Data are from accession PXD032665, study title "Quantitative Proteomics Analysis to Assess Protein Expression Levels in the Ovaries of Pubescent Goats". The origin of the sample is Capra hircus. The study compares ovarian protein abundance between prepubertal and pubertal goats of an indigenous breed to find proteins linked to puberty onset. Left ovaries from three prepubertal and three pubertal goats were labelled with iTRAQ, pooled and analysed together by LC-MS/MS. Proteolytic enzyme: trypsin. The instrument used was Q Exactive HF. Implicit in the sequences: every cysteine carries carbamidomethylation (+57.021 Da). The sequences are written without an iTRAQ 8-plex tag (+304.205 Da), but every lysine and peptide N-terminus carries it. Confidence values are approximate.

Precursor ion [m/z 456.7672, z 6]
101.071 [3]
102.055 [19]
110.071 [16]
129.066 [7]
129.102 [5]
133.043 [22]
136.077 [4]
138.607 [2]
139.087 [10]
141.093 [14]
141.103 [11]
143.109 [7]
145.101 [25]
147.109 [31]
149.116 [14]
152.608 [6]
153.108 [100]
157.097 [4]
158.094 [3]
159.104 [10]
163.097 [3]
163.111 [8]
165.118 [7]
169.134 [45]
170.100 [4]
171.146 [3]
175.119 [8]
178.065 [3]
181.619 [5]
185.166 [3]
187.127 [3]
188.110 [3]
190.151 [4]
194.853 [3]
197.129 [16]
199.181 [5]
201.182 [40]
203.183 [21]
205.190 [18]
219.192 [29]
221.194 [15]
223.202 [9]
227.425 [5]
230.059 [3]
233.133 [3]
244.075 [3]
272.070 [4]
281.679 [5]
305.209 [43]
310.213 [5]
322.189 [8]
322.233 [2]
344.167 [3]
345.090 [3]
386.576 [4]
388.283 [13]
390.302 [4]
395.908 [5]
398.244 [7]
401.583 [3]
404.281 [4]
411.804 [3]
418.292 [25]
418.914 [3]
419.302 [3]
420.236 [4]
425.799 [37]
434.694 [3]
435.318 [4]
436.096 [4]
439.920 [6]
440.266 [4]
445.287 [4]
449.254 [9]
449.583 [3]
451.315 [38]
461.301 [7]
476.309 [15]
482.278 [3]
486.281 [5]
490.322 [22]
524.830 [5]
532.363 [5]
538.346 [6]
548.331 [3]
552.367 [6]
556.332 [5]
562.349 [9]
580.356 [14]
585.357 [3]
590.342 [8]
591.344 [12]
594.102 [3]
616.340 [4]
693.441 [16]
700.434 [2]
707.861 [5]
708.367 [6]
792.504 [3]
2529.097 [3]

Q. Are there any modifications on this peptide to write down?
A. No, there is none to report.

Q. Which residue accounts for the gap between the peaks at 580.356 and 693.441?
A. Subtraction gives 113.085, which matches the residue mass of leucine or isoleucine (L/I) (113.084).

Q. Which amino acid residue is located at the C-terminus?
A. Lysine, symbol K.

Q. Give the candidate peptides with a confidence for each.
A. {"LKECCDKPVLEK": "very strong"}

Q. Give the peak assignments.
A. immonium E 102.055, immonium C(cam) 133.043, y(2)-H2O^2+ 281.679, whole tag 305.209, a(1) 390.302, b(1) 418.292, b(2)^2+ 425.799, y(5)^2+ 445.287, y(1) 451.315, b(3)^2+ 490.322, y(2)-H2O 562.349, y(2) 580.356, b(7)^3+ 616.340, y(3) 693.441, b(6)^2+ 707.861, b(6)^2+ isotope 708.367, y(4) 792.504

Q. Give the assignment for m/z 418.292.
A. m/z: 418.292 | Ion: b(1) | Description: the first residue (L), charge 1+

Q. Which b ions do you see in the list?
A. b1, b2, b3, b6 and b7.